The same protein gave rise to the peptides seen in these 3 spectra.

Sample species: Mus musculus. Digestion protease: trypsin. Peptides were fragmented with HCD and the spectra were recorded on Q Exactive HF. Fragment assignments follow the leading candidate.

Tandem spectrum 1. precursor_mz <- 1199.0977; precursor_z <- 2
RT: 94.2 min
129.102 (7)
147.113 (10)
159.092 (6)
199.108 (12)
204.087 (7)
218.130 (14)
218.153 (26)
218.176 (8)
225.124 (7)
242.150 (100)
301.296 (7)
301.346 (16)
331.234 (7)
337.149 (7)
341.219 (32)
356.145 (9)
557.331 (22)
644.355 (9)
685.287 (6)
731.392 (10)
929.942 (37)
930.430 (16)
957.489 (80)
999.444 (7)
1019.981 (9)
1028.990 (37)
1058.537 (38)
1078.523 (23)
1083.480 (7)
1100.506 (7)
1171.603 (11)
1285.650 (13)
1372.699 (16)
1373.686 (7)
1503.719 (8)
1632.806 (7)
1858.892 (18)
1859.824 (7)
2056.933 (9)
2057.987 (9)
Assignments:
147.113 → y1
218.153 → y2
331.234 → y3
557.331 → y5
644.355 → y6
731.392 → y7
957.489 → y9
1058.537 → y10
1285.650 → y12
1372.699 → y13
1503.719 → y14
1858.892 → y17
929.942 → y17++
1028.990 → y19++
1078.523 → y20++
242.150 → b2
341.219 → b3
129.102 → y1-H2O
1019.981 → y19-H2O++
225.124 → b2-NH3
199.108 → int PT
356.145 → int PEE
685.287 → int PTPEEM
Likeliest peptide: LQVPTPEEMSNLTPESSPELAK
Reliability: 99%

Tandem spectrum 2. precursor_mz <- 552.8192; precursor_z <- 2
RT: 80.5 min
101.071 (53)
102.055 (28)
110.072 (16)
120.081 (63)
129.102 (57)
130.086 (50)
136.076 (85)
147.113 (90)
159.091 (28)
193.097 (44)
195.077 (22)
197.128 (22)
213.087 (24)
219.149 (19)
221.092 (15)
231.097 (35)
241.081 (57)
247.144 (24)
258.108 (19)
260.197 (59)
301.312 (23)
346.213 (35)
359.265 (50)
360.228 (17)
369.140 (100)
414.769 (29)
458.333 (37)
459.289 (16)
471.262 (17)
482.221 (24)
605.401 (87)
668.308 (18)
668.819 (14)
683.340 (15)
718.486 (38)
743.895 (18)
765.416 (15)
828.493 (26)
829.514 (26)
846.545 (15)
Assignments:
147.113 → y1
260.197 → y2
359.265 → y3
458.333 → y4
605.401 → y5
718.486 → y6
846.545 → y7
129.102 → y1-H2O
130.086 → y1-NH3
829.514 → y7-NH3
241.081 → b2-H2O
369.140 → b3-H2O
482.221 → b4-H2O
102.055 → a1
231.097 → a2
219.149 → int FV-CO
247.144 → int FV
258.108 → int EQ
346.213 → int FVV
360.228 → int IFV
101.071 → imm Q
120.081 → imm F
Likeliest peptide: EEQIFVVIK
Reliability: 99%

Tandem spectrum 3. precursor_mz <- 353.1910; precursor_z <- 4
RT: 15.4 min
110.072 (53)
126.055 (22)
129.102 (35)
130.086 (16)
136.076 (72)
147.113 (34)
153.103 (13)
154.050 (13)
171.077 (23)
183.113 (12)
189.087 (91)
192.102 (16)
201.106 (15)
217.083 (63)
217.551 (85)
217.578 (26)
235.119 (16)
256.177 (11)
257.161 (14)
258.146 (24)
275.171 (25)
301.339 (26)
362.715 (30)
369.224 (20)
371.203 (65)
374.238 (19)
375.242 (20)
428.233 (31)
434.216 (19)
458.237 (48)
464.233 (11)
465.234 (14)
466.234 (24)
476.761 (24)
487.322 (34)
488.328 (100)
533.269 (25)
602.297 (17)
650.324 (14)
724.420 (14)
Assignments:
147.113 → y1
724.420 → y6
362.715 → y6++
428.233 → y7++
476.761 → y8++
256.177 → b2
371.203 → b3
458.237 → b4
129.102 → y1-H2O
130.086 → y1-NH3
465.234 → int NRHG
110.072 → imm H
Likeliest peptide: RVDSPMLNRHGK
Reliability: 99%

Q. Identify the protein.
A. Serine/threonine-protein kinase BRSK2 (Brsk2, Q69Z98).

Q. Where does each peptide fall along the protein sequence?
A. RVDSPMLNRHGK (365-376), LQVPTPEEMSNLTPESSPELAK (498-519), EEQIFVVIK (532-540).

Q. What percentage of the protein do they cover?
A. Sequence coverage is 6% (43 of 735 residues).